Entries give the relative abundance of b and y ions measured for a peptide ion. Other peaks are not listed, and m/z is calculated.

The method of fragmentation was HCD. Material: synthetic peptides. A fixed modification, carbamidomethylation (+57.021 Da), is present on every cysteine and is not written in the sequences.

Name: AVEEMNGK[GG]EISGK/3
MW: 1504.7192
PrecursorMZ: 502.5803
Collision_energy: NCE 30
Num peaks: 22
147.11 160 y1
171.11 699 b2
204.13 440 y2
291.17 999 y3
300.16 70 b3
388.22 50 y6^2
404.25 380 y4
416.73 120 y7^2
429.20 80 b4
473.75 270 y8^2
533.29 549 y5
539.27 320 y9^2
603.79 150 y10^2
651.80 40 b11^2
668.31 370 y11^2
674.28 40 b6
717.85 50 y12^2
775.43 170 y6
832.45 679 y7
946.50 539 y8
1077.54 290 y9
1206.58 50 y10

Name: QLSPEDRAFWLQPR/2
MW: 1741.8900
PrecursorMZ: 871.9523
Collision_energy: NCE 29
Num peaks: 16
175.12 50 y1
242.15 120 b2
272.17 160 y2
329.18 40 b3
400.23 50 y3
537.30 999 y8^2
594.82 230 y9^2
707.86 130 y11^2
751.38 80 y12^2
807.92 40 y13^2
846.46 100 y6
917.50 100 y7
1073.60 50 y8
1230.59 50 b10
1343.67 30 b11
1471.73 120 b12

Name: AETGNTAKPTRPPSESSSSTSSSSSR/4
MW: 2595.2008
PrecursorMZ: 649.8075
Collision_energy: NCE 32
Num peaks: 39
175.12 30 y1
201.09 330 b2
262.13 20 y5^2
262.15 20 y2
302.13 30 b3
305.64 20 y6^2
349.18 110 y3
356.17 30 y7^2
436.22 270 y4
523.25 420 y5
542.27 10 b16^3
574.25 60 b6
610.28 490 y6
638.27 10 y13^2
645.28 30 b7
651.32 20 y19^3
708.68 20 y21^3
711.33 150 y7
735.32 30 y15^2
746.69 20 y22^3
765.70 100 y23^3
769.38 40 b15^2
773.38 30 b8
798.36 80 y8
799.38 999 y24^3
812.90 60 b16^2
842.40 160 y25^3
856.42 110 b17^2
863.90 10 y17^2
885.39 60 y9
899.93 110 b18^2
912.42 470 y18^2
943.45 100 b19^2
976.47 120 y19^2
993.97 40 b20^2
1011.99 70 y20^2
1059.45 10 y11
1062.51 20 y21^2
1127.58 10 b11

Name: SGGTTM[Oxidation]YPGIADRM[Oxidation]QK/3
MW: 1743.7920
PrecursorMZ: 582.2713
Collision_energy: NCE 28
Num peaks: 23
145.06 270 b2
147.11 60 y1
202.08 200 b3
289.66 70 y4^2
303.13 150 b4
382.69 50 y6^2
404.18 30 b5
467.74 60 y8^2
516.27 779 y9^2
551.21 20 b6
578.31 70 y4
597.80 759 y10^2
671.32 769 y11^2
693.33 50 y5
721.84 999 y12^2
764.37 110 y6
772.37 200 y13^2
800.88 320 y14^2
829.39 120 y15^2
877.46 20 y7
934.48 30 y8
1031.53 200 y9
1194.59 30 y10

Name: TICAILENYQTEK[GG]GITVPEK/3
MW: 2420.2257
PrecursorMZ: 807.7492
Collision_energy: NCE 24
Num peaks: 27
147.11 50 y1
215.14 410 b2
373.21 999 y3
375.17 220 b3
446.21 240 b4
472.28 80 y4
493.29 60 y8^2
559.29 160 b5
573.32 200 y5
608.33 120 y10^2
672.37 90 b6
743.43 230 y7
753.89 50 y12^2
801.42 30 b7
810.92 150 y13^2
875.44 320 y14^2
931.98 689 y15^2
985.57 90 y8
988.52 460 y16^2
1024.04 420 y17^2
1025.02 170 b17^2
1078.52 40 b9
1104.05 969 y18^2
1114.61 80 y9
1215.66 130 y10
1343.72 70 y11
1620.82 40 y13

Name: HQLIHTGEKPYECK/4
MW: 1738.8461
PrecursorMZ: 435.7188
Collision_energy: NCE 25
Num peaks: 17
147.11 91 y1
266.12 182 b2
307.14 363 y2
315.18 454 b5^2
348.65 636 y5^2
365.70 182 b6^2
379.21 272 b3
416.86 272 y10^3
458.74 182 b8^2
492.29 636 b4
505.73 272 y8^2
522.78 272 b9^2
531.92 272 b13^3
556.26 999 y9^2
599.25 182 y4
624.79 182 y10^2
696.30 454 y5

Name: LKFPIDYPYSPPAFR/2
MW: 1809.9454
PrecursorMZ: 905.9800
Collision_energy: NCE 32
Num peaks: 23
175.12 70 y1
242.19 440 b2
322.19 20 y2
389.25 569 b3
467.74 30 y8^2
486.31 30 b4
549.27 30 y9^2
587.33 330 y5
599.39 20 b5
674.36 110 y6
711.86 170 y12^2
714.42 50 b6
785.39 170 y13^2
837.43 100 y7
849.44 40 y14^2
877.48 50 b7
934.48 999 y8
1097.54 589 y9
1212.57 340 y10
1224.63 10 b10
1325.65 110 y11
1422.71 789 y12
1569.77 160 y13

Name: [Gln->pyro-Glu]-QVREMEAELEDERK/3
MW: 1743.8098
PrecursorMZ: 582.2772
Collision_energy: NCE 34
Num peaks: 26
147.11 110 y1
216.63 30 y3^2
248.63 10 b4^2
274.15 50 y4^2
303.21 140 y2
338.67 60 y5^2
367.21 30 b3
378.67 80 b6^2
395.21 270 y6^2
414.19 40 b7^2
432.26 559 y3
459.73 40 y7^2
495.25 40 y8^2
496.25 270 b4
547.28 509 y4
627.29 460 b5
676.33 869 y5
756.33 999 b6
789.41 599 y6
799.86 20 b13^2
827.37 739 b7
918.45 210 y7
956.41 949 b8
989.49 80 y8
1069.50 60 b9
1313.57 30 b11

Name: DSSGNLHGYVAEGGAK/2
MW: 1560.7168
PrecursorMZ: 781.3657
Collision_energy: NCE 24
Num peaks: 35
147.11 130 y1
203.07 30 b2
218.15 60 y2
275.17 80 y3
332.19 380 y4
347.12 20 b4
461.16 170 b5
461.24 140 y5
494.75 160 y10^2
532.27 240 y6
551.29 90 y11^2
574.25 270 b6
608.31 90 y12^2
631.34 140 y7
636.82 220 y13^2
644.28 30 b13^2
672.79 50 b14^2
680.34 330 y14^2
708.31 40 b15^2
711.31 589 b7
723.85 859 y15^2
768.33 90 b8
794.40 160 y8
851.43 999 y9
931.39 150 b9
988.48 789 y10
1030.46 190 b10
1101.57 120 y11
1215.61 30 y12
1230.54 160 b12
1272.63 30 y13
1287.56 30 b13
1344.58 70 b14
1359.67 20 y14
1415.62 160 b15

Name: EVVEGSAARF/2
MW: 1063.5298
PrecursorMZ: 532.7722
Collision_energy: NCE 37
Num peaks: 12
166.09 20 y1
229.12 519 b2
322.19 40 y2
328.19 40 b3
369.18 20 y7^2
393.22 90 y3
464.26 110 y4
551.29 130 y5
608.32 999 y6
737.36 879 y7
836.43 639 y8
935.49 20 y9

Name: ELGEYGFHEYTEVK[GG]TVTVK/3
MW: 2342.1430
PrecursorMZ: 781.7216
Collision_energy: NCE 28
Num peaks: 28
147.11 250 y1
243.13 330 b2
246.18 140 y2
300.16 100 b3
347.23 310 y3
395.25 70 y6^2
429.20 80 b4
444.78 150 y7^2
446.30 110 y4
509.30 30 y8^2
547.34 380 y5
559.82 50 y9^2
641.36 20 y10^2
774.41 290 y12^2
789.48 470 y6
847.94 100 y13^2
876.45 460 y14^2
888.55 280 y7
933.41 30 b8
957.98 639 y15^2
1017.59 180 y8
1022.50 90 y16^2
1051.02 999 y17^2
1107.56 70 y18^2
1118.64 190 y9
1281.70 130 y10
1410.75 100 y11
1554.67 40 b13

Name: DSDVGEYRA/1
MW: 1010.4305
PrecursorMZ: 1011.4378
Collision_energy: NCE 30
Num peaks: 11
318.09 80 b3
409.22 320 y3
417.16 40 b4
474.18 40 b5
595.28 50 y5
603.23 60 b6
694.35 999 y6
766.29 30 b7
809.38 30 y7
896.41 539 y8
922.39 80 b8